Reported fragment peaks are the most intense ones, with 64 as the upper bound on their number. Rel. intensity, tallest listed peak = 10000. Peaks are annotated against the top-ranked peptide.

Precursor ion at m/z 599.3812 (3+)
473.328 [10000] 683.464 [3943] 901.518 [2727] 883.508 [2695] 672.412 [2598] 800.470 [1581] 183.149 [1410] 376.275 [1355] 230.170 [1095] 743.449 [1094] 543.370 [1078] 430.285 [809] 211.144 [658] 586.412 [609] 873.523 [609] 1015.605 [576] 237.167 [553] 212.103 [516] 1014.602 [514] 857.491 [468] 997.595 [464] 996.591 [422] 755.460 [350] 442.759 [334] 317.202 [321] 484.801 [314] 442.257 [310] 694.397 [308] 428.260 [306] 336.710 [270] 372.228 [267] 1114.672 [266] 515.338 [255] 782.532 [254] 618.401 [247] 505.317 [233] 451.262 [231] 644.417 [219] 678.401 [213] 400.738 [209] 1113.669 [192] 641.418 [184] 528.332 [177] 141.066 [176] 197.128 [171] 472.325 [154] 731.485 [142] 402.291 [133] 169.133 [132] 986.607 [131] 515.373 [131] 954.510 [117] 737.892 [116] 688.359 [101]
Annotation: 473.328 -> y2 | 683.464 -> y4 | 901.518 -> b7 | 883.508 -> b7-H2O | 672.412 -> b4 | 800.470 -> b6 | 183.149 -> int. PL-CO | 376.275 -> y1 | 230.170 -> intact tag | 743.449 -> b5 | 543.370 -> b3 | 430.285 -> b2 | 211.144 -> int. PL | 586.412 -> y3 | 873.523 -> a7 | 1015.605 -> b8 13C | 237.167 -> y2++ | 1014.602 -> b8 | 997.595 -> b8-H2O 13C | 996.591 -> b8-H2O | 317.202 -> b1 | 1114.672 -> b9 13C | 782.532 -> y5 | 644.417 -> a4 | 1113.669 -> b9 | 197.128 -> int. VP | 402.291 -> a2 | 169.133 -> int. VP-CO | 986.607 -> a8 | 515.373 -> a3
Best match: [TMT6plex]-SLLEAGTIVPLPK[TMT6plex] (prob. 0.99)
Modified residues: a TMT 6/10/11-plex tag on the N-terminus and a TMT 6/10/11-plex tag on K13 | Molecular formula: C78[13C]8H148N16[15N]2O22 | Calculated mass: 1795.1225 Da | Precursor error: -0.4 ppm | Matched intensity: 86% | Cleavages seen: 12 of 12 | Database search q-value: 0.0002 | Organism: Drosophila melanogaster | Observed mass: 1795.122 Da | Order not shown by the fragments: none

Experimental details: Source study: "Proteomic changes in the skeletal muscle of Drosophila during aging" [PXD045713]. Taxon: Drosophila melanogaster. Sample conditions: run type: fraction series; strain: w1118; material: thorax (skeletal muscle), male; mixed conditions: age 1 week and 8 weeks; fraction: 8. Proteins were proteolysed with trypsin. Run on Orbitrap Fusion, fragmented with HCD.